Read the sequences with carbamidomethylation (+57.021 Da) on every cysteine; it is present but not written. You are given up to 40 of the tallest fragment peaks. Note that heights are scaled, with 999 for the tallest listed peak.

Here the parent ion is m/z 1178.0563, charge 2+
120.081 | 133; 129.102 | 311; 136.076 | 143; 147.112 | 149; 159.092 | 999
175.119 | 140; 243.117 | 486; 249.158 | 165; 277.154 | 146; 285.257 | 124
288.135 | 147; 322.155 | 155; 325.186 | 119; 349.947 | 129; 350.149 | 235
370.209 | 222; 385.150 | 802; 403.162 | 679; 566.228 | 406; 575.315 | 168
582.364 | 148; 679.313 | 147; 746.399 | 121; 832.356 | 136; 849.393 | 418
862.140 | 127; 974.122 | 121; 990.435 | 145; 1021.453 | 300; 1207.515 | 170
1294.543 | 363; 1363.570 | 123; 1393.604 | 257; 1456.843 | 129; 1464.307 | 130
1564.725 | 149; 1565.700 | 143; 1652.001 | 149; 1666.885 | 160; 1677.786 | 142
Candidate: DTWYLIGIVSWGDNCGQKDK
Confidence in the match: very strong
Could also be: none close
PTMs: only the fixed ones | Formula: C105H155N27O33S | Calculated monoisotopic mass: 2354.1001 Da | Precursor mass error: -0.9 ppm | Neutral mass: 2354.098 Da
Peak labels: 129.102: y1-H2O; 136.076: imm Y; 147.112: y1; 159.092: imm W; 249.158: internal YL-CO; 277.154: internal YL; 288.135: internal TW; 322.155: internal WY-CO; 350.149: internal WY; 385.150: b3-H2O; 403.162: b3; 566.228: b4; 575.315: y5; 679.313: b5; 832.356: y7-NH3; 849.393: y7; 1021.453: y9; 1207.515: y10; 1294.543: y11; 1393.604: y12

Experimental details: Conditions of this sample: run type: standard. How were the ions fragmented? By HCD. The peptides are synthetic standards.